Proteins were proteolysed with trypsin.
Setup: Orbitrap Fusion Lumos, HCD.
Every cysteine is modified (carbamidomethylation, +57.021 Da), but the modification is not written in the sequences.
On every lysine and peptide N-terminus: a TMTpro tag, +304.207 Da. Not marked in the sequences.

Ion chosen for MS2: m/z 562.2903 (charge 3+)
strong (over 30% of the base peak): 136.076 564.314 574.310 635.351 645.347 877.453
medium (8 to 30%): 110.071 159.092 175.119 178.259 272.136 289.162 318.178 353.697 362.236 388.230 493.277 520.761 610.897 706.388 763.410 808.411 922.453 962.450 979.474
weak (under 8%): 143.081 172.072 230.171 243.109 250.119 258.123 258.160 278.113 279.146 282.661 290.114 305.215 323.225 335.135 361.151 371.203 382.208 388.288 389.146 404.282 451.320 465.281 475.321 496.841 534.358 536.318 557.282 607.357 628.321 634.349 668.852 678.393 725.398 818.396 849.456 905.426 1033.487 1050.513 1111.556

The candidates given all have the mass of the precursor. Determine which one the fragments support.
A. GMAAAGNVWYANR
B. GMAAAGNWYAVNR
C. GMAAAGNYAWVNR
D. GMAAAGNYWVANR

C
Matches (b and y ions) = 13 for A, 14 for B, 17 for C and 14 for D.

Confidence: 99%
Fragment annotation: 635.351 [b4] | 564.314 [b3] | 645.347 [y5] | 574.310 [y4] | 136.076 [Imm-Y] | 877.453 [b7] | 388.230 [y3] | 493.277 [b2] | 763.410 [b6] | 808.411 [y6] | 979.474 [y8] | 706.388 [b5] | 159.092 [Imm-W] | 962.450 [y8-NH3] | 175.119 [y1] | 922.453 [y7] | 289.162 [y2] | 362.236 [b1] | 272.136 [y2-NH3] | 607.357 [a4] | 536.318 [a3] | 250.119 [int. NY-CO] | 243.109 [int. AGN] | 1033.487 [y9-NH3] | 1050.513 [y9] | 279.146 [y4-NH3^2] | 258.123 [int. AW] | 305.215 [whole tag] | 371.203 [y3-NH3] | 557.282 [y4-NH3] | 465.281 [a2] | 172.072 [int. GN] | 849.456 [a7] | 1111.556 [b9] | 628.321 [y5-NH3] | 335.135 [int. GNY] | 278.113 [int. NY] | 905.426 [y7-NH3] | 143.081 [int. AA] | 678.393 [a5]